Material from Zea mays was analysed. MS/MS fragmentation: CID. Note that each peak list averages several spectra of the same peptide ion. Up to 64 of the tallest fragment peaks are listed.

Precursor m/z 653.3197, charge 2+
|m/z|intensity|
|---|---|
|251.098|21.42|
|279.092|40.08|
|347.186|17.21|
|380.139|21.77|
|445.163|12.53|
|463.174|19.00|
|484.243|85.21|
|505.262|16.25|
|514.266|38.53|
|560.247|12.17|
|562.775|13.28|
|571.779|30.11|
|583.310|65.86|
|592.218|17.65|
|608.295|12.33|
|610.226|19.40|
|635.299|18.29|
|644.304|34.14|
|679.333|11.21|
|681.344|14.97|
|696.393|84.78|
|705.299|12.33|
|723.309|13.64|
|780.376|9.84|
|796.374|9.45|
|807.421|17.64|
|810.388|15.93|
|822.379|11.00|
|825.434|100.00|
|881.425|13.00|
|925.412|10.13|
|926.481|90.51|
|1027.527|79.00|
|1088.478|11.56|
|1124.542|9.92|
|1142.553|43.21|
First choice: YDTTELVHEAK
Confidence: high
Molecular formula: C57H88N14O21; Matched intensity: 87%; Cleavages seen: 9 of 10
Assignments:
251.098,a2
279.092,b2
347.186,y3
380.139,b3
463.174,b4-18
484.243,y4
505.262,y9-18(2+)
514.266,y9(2+)
562.775,y10-18(2+)
571.779,y10(2+)
583.310,y5
592.218,b5-18
610.226,b5
644.304,p-18(2+)
696.393,y6
705.299,b6-18
723.309,b6
807.421,y7-18
822.379,b7
825.434,y7
926.481,y8
1027.527,y9
1088.478,b9
1124.542,y10-18
1142.553,y10